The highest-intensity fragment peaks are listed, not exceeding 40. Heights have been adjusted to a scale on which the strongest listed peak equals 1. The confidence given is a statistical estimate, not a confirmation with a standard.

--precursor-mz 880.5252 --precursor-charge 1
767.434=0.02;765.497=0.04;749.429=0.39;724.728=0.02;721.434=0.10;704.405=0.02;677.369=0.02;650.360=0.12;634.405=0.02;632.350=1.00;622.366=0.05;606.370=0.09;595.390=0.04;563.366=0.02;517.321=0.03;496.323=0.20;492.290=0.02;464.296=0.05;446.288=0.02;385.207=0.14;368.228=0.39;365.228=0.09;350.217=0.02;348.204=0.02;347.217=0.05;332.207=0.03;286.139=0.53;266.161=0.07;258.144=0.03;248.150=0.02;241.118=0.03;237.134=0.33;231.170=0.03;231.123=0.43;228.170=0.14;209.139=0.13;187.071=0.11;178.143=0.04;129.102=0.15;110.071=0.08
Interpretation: DAVVKHVL (confident)
Molecular formula: C40H69N11O11
Precursor mass error: +0.1 ppm
Intensity explained: 79%
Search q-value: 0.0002
Source protein: Coatomer subunit alpha (COPA, P53621)
Organism: Homo sapiens
Neutral mass: 879.518 Da
Peak annotations: 632.350 is b6-H2O; 286.139 is b3; 749.429 is b7; 368.228 is y3; 237.134 is internal HV; 496.323 is y4; 228.170 is internal VK; 385.207 is b4; 209.139 is internal HV-CO; 650.360 is b6; 187.071 is b2; 721.434 is a7; 365.228 is internal VKH; 110.071 is immonium H; 266.161 is internal KH; 464.296 is internal VVKH; 622.366 is a6; 595.390 is y5; 765.497 is y7; 258.144 is a3; 231.170 is y2; 350.217 is y3-H2O

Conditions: Material from Homo sapiens was analysed. Experimental condition: strain: C8166; material: T cell line cells; treatment: HIV-1 IIIB infection; extract: HLA class I-bound peptides (W6/32 immunoprecipitation). The analysis was done without digesting the sample with a protease. Acquisition was done on Orbitrap Fusion Lumos.